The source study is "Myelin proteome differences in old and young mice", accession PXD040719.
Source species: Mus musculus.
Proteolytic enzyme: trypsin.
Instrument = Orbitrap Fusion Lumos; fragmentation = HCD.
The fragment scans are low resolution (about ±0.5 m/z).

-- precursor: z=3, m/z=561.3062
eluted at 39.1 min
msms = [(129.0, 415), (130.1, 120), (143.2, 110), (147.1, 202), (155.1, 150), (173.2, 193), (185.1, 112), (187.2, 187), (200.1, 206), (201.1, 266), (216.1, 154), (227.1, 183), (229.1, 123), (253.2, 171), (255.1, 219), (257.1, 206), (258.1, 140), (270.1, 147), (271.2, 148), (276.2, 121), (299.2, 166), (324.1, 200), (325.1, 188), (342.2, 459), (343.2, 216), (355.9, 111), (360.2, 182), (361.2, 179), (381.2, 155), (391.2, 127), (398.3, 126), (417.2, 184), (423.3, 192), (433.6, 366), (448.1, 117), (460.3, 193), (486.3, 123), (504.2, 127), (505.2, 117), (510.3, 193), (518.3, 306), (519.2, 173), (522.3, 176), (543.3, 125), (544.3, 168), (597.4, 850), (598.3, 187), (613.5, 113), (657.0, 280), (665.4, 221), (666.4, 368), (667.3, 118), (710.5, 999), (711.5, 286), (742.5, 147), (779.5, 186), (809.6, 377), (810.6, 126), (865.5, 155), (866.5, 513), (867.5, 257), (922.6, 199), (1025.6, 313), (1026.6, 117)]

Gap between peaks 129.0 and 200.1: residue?
The two peaks differ by 71.1; this matches alanine (A), residue mass 71.0.

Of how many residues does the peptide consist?
Residues: 17.

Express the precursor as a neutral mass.
1680.897 Da = 3 × (m/z − 1.00728).

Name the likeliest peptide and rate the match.
AGAGLSSLCLVLSTRPH
Match probability: 99%

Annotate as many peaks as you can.
* 129.0 = b2
* 200.1 = b3
* 229.1 = a4 or b6^2
* 253.2 = y2
* 257.1 = b4
* 299.2 = y5^2
* 342.2 = a5 or y9^3
* 355.9 = y6^2
* 391.2 = y3-18
* 510.3 = y4
* 543.3 = b12^2
* 544.3 = b7
* 597.4 = y5
* 598.3 = y5+i
* 613.5 = y11^2
* 657.0 = y12^2
* 710.5 = y6
* 711.5 = y6+i
* 809.6 = y7
* 810.6 = y7+i
* 922.6 = y8
* 1025.6 = y9
* 1026.6 = y9+i

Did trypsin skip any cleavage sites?
No site was missed.